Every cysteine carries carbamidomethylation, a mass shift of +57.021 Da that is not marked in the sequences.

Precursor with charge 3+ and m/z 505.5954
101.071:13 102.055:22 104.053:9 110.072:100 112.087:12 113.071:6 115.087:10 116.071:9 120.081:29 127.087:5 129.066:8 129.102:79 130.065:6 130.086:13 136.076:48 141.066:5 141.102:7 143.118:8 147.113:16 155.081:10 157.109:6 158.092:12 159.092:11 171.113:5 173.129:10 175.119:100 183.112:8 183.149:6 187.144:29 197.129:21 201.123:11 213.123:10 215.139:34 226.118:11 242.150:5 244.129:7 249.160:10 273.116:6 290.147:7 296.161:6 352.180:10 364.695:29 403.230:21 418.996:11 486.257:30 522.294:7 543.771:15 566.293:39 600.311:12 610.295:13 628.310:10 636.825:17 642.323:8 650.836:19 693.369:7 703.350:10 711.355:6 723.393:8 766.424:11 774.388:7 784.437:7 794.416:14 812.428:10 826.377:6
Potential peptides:
  ELNDRLAHYIDR (0.99)
Molecular formula: C65H103N21O21 | Theoretical neutral mass: 1513.7637 Da | Error: +0.4 ppm | Share of listed intensity explained: 50% | Backbone bonds with an ion: 10 of 11 | Protein match: Lamin-B2 (LMNB2, Q03252) | Location: 52-63 | Species: Homo sapiens | Precursor neutral mass: 1513.764 Da
What each peak is: a1+ = 102.06, H immonium = 110.07, R-NH3 immonium = 112.09, Y immonium = 136.08, y1-H2O+ = 157.11, y1-NH3+ = 158.09, y1+ = 175.12, a2+ = 215.14, y2-NH3+ = 273.12, y2+ = 290.15, y5++ = 352.18, y3+ = 403.23, y8++ = 522.29, y4+ = 566.29, a5+ = 600.31, b5-H2O+ = 610.30, b5+ = 628.31, y10++ = 636.83, y11++ = 693.37, y5+ = 703.35, y6+ = 774.39, a7+ = 784.44, b7-H2O+ = 794.42, b7+ = 812.43

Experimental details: The analysed material came from Homo sapiens. Recorded for this sample: material: peripheral blood mononuclear cells; treatment: untreated control; extract: nuclear proteins; method: Q Exactive LC-MS/MS. The digestion used trypsin. Fragmentation = HCD.